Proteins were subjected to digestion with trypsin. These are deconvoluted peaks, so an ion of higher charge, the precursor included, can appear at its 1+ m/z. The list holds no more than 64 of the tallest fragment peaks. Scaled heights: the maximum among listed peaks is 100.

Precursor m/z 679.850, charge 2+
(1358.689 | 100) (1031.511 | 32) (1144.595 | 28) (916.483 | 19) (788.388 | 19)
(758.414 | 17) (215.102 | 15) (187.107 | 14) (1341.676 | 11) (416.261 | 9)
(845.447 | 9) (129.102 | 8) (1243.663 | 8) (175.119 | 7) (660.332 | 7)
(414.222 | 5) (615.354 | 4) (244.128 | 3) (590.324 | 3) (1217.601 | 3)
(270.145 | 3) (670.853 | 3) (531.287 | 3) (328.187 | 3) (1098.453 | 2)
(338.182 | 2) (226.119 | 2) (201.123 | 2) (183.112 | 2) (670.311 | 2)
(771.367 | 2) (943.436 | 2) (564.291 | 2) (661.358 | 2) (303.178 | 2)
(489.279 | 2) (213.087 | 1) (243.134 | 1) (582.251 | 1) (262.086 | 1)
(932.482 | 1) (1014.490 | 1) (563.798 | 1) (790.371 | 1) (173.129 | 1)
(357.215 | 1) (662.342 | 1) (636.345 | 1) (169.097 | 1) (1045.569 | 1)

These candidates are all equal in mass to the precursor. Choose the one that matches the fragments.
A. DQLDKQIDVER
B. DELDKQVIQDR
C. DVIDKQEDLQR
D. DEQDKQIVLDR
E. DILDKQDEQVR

(C)
Per candidate, the matched b and y ions number 2 for A, 4 for B, 13 for C, 2 for D and 3 for E.

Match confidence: very high, 99%
Annotated peaks: 175.119 is y1, 187.107 is a2, 215.102 is b2, 244.128 is int(DK), 303.178 is y2, 328.187 is b3, 357.215 is int(IDK), 416.261 is y3, 531.287 is y4, 563.798 is y9-H2O++, 564.291 is y9-NH3++, 660.332 is y5, 771.367 is y6-NH3, 788.388 is y6, 916.483 is y7, 943.436 is b8, 1014.490 is y8-NH3, 1031.511 is y8, 1144.595 is y9, 1243.663 is y10, 1358.689 is parent